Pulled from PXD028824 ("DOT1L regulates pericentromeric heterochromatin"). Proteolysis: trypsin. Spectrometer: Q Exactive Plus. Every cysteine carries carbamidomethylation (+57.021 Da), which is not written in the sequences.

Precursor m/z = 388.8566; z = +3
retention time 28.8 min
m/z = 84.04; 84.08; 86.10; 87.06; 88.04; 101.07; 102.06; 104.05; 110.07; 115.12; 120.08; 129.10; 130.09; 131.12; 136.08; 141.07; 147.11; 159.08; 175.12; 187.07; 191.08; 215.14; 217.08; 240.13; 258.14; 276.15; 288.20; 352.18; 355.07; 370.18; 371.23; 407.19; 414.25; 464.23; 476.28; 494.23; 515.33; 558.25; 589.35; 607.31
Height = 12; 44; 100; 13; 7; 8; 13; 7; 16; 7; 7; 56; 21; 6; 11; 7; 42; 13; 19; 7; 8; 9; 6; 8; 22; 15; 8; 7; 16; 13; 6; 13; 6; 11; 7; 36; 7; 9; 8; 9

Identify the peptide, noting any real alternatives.
NEKGEISMEK
Estimated confidence: 99%
Other candidates: -

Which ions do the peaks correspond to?
y1 147.11; y2 276.15; y3 407.19; y4 494.23; y5 607.31; b5 558.25; y1-H2O 129.10; y1-NH3 130.09; y2-H2O 258.14; a1 87.06; internal-GE-CO 159.08; internal-GE 187.07; immonium E-H2O 84.04; immonium K-NH3 84.08; immonium L/I 86.10; immonium E 102.06; immonium M 104.05